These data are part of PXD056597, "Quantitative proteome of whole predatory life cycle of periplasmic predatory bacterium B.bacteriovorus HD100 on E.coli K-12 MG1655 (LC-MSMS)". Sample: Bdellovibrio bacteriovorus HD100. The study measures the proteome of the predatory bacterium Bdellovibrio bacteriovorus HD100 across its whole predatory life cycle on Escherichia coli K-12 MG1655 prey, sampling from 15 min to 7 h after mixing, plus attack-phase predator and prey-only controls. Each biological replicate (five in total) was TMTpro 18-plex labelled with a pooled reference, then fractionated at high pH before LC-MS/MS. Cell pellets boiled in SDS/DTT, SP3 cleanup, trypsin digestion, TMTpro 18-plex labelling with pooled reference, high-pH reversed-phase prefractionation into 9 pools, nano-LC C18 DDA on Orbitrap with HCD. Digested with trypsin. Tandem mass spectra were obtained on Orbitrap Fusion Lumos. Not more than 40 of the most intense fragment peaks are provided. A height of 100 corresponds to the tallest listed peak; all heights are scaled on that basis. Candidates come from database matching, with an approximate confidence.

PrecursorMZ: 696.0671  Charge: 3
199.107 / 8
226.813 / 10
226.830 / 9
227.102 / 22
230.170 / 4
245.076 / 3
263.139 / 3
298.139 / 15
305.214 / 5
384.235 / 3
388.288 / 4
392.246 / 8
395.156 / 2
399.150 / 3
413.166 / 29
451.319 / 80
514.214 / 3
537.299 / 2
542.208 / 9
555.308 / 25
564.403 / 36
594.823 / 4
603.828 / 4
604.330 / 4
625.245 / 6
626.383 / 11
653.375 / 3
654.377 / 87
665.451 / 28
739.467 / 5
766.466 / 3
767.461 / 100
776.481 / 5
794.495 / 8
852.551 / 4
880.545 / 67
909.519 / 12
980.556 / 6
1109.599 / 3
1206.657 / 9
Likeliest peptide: (tmtpro)-SYVILPEADETLK(tmtpro) (very high)
Calculated monoisotopic mass: 2085.1855 Da
Precursor mass error: -2.9 ppm
Bond coverage: 12 of 12
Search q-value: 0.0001
Taxon: Bdellovibrio bacteriovorus
Measured neutral mass: 2085.179 Da
Stretches of unproven order: none
Peak labels:
199.107: internal-PE-CO
227.102: internal-PE
245.076: internal-DE
263.139: internal-YV
298.139: internal-PEA
305.214: tag ion
392.246: b1
413.166: internal-PEAD
451.319: y1
537.299: b2-H2O
542.208: internal-PEADE
555.308: b2
564.403: y2
594.823: y8-H2O^2
603.828: y8^2
604.330: y8^2 isotope
626.383: a3
654.377: b3
665.451: y3
739.467: a4
767.461: b4
776.481: y4-H2O
794.495: y4
852.551: a5
880.545: b5
909.519: y5
980.556: y6
1109.599: y7
1206.657: y8